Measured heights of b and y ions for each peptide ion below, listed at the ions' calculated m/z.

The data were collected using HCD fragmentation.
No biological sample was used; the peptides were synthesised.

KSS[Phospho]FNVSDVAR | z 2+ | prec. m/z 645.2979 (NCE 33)
[1161.49,3](y10)  [1074.46,11](y9)  [945.37,6](b8)  [907.46,100](y8)  [760.39,39](y7)
[646.35,28](y6)  [547.28,50](y5)  [460.25,9](y4)  [383.13,4](b3)  [345.22,53](y3)
[246.16,8](y2)  [216.13,25](b2)  [175.12,29](y1)

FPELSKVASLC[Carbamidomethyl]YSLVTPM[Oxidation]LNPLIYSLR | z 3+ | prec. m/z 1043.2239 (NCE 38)
[1532.85,1](y13)  [1482.73,1](b13)  [1433.78,6](y12)  [1332.73,16](y11)  [1235.68,3](y10)
[1232.63,6](b11)  [1088.65,34](y9)  [1072.60,10](b10)  [975.56,47](y8)  [959.52,11](b9)
[872.49,14](b8)  [861.52,100](y7)  [801.45,18](b7)  [764.47,8](y6)  [741.87,3](b13(2+))
[702.38,18](b6)  [666.87,5](y11(2+))  [651.38,20](y5)  [616.82,3](b11(2+))  [574.29,16](b5)
[538.30,47](y4)  [536.81,3](b10(2+))  [487.26,20](b4)  [480.26,4](b9(2+))  [431.26,1](y7(2+))
[375.24,22](y3)  [374.17,46](b3)  [288.20,11](y2)  [245.13,33](b2)  [175.12,46](y1)

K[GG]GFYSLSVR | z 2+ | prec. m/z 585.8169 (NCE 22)
[996.51,17](b8)  [928.49,64](y8)  [897.45,12](b7)  [871.47,100](y7)  [810.41,32](b6)
[724.40,94](y6)  [697.33,12](b5)  [610.30,58](b4)  [561.34,77](y5)  [474.30,15](y4)
[447.24,62](b3)  [361.22,47](y3)  [300.17,53](b2)  [274.19,9](y2)  [175.12,30](y1)